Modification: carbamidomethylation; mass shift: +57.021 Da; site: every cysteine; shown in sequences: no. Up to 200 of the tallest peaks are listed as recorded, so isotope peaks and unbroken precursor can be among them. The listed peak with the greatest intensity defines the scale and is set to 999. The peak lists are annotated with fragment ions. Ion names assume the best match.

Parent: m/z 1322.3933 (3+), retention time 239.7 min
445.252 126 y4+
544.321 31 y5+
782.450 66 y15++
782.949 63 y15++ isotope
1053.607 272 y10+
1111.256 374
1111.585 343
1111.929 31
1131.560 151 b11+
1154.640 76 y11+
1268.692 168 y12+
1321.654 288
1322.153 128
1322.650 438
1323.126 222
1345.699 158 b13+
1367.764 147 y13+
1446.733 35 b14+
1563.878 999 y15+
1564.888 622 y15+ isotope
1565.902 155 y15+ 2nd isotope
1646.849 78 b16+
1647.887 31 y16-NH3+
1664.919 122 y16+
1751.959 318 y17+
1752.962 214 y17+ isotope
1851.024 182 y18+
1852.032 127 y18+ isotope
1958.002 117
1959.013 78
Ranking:
#1 ASREELSGSTITLTSLGALGGIVSTPVVNTPEVAIVGVNR, probability 0.90
Molecular formula: C171H294N48O59
Calculated mass: 3964.1481 Da
Precursor mass error: +2.5 ppm
Share of listed intensity explained: 67%
Cleavages seen: 14 of 39
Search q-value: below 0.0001
Precursor neutral mass: 3964.158 Da
Order taken from the database: A1-I11, T12-L13, S15-L16, G17-I22, P26-V27, P31-I35, G37-R40

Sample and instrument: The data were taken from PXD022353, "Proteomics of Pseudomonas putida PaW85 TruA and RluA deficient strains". The sample was prepared from Pseudomonas putida KT2440. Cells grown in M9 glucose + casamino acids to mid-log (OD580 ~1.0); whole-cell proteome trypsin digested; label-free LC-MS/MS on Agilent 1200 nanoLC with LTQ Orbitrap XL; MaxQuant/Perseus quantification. The sample: strain: PaW85 (KT2440 isogenic); material: whole cells; genotype: wild type; medium: M9 glucose + casamino acids; time: mid-log phase. The digesting enzyme was trypsin. Spectrometer: LTQ Orbitrap XL.